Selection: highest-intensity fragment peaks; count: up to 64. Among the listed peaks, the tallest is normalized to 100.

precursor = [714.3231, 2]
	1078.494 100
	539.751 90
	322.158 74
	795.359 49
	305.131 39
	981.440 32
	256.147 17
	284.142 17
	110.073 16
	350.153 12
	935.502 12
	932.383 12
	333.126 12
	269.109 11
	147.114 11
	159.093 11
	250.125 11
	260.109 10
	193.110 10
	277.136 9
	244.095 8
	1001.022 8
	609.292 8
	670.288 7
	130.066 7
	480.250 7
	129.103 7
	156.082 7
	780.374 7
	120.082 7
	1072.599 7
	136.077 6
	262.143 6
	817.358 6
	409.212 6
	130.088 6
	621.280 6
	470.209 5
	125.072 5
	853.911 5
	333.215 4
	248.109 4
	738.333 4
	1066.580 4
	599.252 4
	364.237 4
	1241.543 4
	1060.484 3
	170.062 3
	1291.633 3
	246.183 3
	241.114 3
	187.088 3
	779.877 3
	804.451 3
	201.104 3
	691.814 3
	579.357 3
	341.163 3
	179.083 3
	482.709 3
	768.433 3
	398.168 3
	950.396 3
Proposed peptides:
- WYPWGQ(+0.98)EAFDK (prob. 99%)
Mods: deamidation on Q6
Backbone bonds with an ion: 10 of 10
Source protein: Spermatogenesis-associated protein 20 (SPATA20, Q8TB22)
Position in protein: 83-93
Species: Homo sapiens
Observed mass: 1426.632 Da
Peaks accounted for:
ion	m/z
F immonium	120.082
y1-H2O	129.103
y1-NH3	130.088
Y immonium	136.077
y1	147.114
W immonium	159.093
internal PW-CO	256.147
y2	262.143
internal PW	284.142
a2	322.158
internal PWG	341.163
b2	350.153
y3	409.212
internal PWGQ(+0.98)	470.209
y4	480.250
y8-NH3^2	482.709
y9^2	539.751
internal PWGQ(+0.98)E	599.252
y5	609.292
y10^2	621.280
internal PWGQ(+0.98)EA	670.288
y6	738.333
y7	795.359
y8	981.440
y9-H2O	1060.484
y9	1078.494

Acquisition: The biological material was derived from Homo sapiens. Fragment ions were generated by HCD.